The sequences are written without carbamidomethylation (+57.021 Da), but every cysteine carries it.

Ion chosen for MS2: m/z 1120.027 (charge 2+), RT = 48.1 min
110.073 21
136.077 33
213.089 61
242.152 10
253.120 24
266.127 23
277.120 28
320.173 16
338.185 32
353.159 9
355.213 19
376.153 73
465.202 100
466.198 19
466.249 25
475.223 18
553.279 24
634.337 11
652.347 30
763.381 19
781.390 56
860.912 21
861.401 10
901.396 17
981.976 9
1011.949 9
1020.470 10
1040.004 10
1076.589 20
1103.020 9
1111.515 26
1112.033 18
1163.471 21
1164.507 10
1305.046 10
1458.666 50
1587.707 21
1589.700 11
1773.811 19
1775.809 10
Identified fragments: 901.396 -> y8; 1163.471 -> y10; 1458.666 -> y13; 1587.707 -> y14; 1773.811 -> y16; 338.185 -> b3; 466.249 -> b4; 553.279 -> b5; 652.347 -> b6; 781.390 -> b7; 1076.589 -> b10; 860.912 -> b15++; 320.173 -> b3-H2O; 634.337 -> b6-H2O; 763.381 -> b7-H2O; 1111.515 -> prec-NH3++; 242.152 -> internal-IQ; 266.127 -> internal-HQ; 353.159 -> internal-SHQ; 110.073 -> immonium H
Ranking:
1. ISHQSVEPVVMMHMNIQDSG (prob. 0.90)
Molecular formula: C93H151N27O31S3 | Theoretical neutral mass: 2238.0231 Da | Protein match: Large proline-rich protein BAG6 (BAG6, P46379) | Protein's organism: Homo sapiens | Order taken from the database: I1-H3, P8-V10, H13-N15, I16-G20

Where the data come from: The sample was sourced from Homo sapiens. The fragmentation method was HCD.